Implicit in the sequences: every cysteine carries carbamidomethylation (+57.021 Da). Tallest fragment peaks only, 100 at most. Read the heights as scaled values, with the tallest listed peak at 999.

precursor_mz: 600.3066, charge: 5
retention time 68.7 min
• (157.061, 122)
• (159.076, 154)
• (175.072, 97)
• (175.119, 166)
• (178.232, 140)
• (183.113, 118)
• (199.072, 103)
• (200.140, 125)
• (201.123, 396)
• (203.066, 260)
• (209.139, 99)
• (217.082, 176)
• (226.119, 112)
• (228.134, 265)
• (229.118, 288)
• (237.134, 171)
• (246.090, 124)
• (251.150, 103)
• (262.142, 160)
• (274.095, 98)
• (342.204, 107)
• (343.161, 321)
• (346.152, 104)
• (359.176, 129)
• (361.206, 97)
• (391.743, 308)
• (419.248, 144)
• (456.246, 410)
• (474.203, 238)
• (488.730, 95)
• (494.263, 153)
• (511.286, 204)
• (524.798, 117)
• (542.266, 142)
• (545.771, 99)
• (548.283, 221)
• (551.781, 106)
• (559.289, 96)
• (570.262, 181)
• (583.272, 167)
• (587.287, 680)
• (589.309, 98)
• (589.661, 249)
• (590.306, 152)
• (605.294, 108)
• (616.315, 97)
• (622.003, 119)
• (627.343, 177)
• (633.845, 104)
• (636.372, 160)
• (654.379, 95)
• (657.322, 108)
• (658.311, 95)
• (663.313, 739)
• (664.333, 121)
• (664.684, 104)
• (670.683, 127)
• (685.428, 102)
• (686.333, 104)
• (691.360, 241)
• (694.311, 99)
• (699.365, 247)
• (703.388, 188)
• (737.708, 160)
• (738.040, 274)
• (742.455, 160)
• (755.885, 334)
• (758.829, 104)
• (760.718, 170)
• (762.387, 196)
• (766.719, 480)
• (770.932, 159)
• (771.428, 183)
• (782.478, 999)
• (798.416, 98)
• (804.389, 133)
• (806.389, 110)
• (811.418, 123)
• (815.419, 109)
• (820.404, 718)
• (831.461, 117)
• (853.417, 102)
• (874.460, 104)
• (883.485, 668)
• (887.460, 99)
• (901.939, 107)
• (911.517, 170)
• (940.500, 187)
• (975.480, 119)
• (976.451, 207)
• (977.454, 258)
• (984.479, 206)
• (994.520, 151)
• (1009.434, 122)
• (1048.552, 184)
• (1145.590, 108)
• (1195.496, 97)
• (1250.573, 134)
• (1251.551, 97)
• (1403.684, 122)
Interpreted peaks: 262.14 (y_2 +DK) | 361.21 (y_3 +V) | 685.43 (y_6 +PKV) | 782.48 (y_7 +P) | 391.74 (y_7^2) | 911.52 (y_8 +E) | 524.80 (y_9^2 +H) | 770.93 (y_13^2) | 883.49 (y_15^2 +PQ) | 940.50 (y_16^2 +N) | 627.34 (y_16^3) | 1048.55 (y_18^2 +SE) | 699.37 (y_18^3) | 737.71 (y_19^3 +D) | 766.72 (y_20^3 +S) | 229.12 (b_2 +LD) | 342.20 (b_3 +L) | 456.25 (b_4 +N) | 587.29 (b_5 +M) | 975.48 (b_17^2) | 570.26 (b_5-17) | 201.12 (a_2) | 559.29 (a_5) | 343.16 (internal DLN) | 359.18 (internal LNM) | 474.20 (internal DLNM) | 636.37 (internal PPKVVD) | 738.04 (y_19^3 isotope) | 771.43 (y_13^2 isotope)
Likeliest peptide: LDLNMLSDSENPQHLELHEPPKVVDK (prob. 0.99)
Molecular formula: C130H209N35O44S | Mass error: +1.8 ppm | Matched intensity: 41% | Bond coverage: 16 of 25 | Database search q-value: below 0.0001 | From protein: Protein piccolo (Pclo, Q9QYX7) | Residues: 4516-4541 | Organism: Mus musculus

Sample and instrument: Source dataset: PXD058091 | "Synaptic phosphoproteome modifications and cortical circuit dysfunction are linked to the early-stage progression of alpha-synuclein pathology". The sample was prepared from Mus musculus. The digestion used trypsin. Instrument = Orbitrap Fusion Lumos; fragmentation = HCD.